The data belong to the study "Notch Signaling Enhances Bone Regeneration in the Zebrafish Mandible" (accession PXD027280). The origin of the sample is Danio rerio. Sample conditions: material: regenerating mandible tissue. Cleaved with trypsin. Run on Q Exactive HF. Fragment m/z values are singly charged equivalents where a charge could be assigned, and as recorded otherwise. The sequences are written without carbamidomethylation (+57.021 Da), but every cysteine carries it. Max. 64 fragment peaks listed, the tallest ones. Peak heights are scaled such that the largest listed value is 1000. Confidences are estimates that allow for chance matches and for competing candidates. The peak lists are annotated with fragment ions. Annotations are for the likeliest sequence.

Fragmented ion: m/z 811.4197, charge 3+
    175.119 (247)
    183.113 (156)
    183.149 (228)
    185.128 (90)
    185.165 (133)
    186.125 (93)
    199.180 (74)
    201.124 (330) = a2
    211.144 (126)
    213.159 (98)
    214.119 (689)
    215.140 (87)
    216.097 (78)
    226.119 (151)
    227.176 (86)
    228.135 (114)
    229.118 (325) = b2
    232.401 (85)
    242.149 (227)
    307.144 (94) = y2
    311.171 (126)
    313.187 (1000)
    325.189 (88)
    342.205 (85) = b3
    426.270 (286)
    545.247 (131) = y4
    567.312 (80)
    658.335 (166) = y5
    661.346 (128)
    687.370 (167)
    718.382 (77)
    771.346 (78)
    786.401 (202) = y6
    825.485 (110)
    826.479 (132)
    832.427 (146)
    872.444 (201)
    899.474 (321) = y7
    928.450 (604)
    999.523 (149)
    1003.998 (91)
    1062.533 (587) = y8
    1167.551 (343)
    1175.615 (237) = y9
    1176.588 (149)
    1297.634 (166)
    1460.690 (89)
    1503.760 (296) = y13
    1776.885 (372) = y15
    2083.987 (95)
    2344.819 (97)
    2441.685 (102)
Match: LDLQSVLCGAEAIYLQLTHCK - 0.90
Formula: C106H174N28O33S2; Share of listed intensity explained: 30%; Backbone bonds with an ion: 11 of 20; Observed mass: 2431.237 Da; Stretches of unproven order: L1-D2, Q4-V6, L7-C8, G9-A12, T18-H19, C20-K21